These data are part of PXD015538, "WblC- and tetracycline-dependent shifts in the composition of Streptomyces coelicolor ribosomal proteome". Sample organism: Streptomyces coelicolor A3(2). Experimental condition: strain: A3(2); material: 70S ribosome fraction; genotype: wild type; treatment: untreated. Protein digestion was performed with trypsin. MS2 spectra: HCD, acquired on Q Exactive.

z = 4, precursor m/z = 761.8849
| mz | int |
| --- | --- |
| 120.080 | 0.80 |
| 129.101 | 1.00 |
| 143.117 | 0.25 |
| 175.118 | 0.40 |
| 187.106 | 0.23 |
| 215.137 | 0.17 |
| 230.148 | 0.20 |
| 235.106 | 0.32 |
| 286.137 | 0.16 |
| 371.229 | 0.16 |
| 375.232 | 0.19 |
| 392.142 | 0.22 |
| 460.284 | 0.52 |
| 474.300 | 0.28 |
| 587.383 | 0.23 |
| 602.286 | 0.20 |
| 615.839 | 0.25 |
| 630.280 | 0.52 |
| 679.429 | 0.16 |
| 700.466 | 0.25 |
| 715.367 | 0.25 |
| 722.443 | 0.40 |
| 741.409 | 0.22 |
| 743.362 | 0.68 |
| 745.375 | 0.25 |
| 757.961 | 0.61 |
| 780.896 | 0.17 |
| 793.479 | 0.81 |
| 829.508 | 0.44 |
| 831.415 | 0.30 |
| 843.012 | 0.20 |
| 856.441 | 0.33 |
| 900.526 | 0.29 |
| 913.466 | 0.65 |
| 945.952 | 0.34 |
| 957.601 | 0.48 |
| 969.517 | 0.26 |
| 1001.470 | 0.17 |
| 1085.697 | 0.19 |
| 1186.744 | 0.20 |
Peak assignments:
| m/z | ion |
|---|---|
| 743.362 | b7 |
| 913.466 | b9 |
| 630.280 | b6 |
| 460.284 | y4 |
| 175.118 | y1 |
| 945.952 | y18^2 |
| 856.441 | b8 |
| 831.415 | y16^2 |
| 615.839 | y11^2 |
| 745.375 | y14^2 |
| 715.367 | a7 |
| 602.286 | a6 |
| 1001.470 | y19-NH3^2 |
| 780.896 | y15^2 |
| 286.137 | int. GDI |
What it could be:
* RDDGSVLLGLQNDTASGDISRDLADTLAR	strong, 90%
Modified residues: none | Chemical formula: C124H210N40O49 | Theoretical neutral mass: 3043.5170 Da | Mass error: -2.1 ppm | Matched intensity: 38% | Bonds covered: 11 of 28 | Source protein: DUF5926 domain-containing protein (SCO3974, Q93J33) | Taxon: Streptomyces coelicolor | Order not shown by the fragments: R1-V6, L10-Q11, N12-D13, S16-D18, I19-D25, T26-A28
Likely also present: LKELEQIDFEDVAASGLTKKELLVLSR [z=4] - y3 375.232, y4 474.300, y5 587.383, y6 700.466, b6 741.409, y7 829.508, y8 957.601, b8 969.517, y9 1085.697, y10 1186.744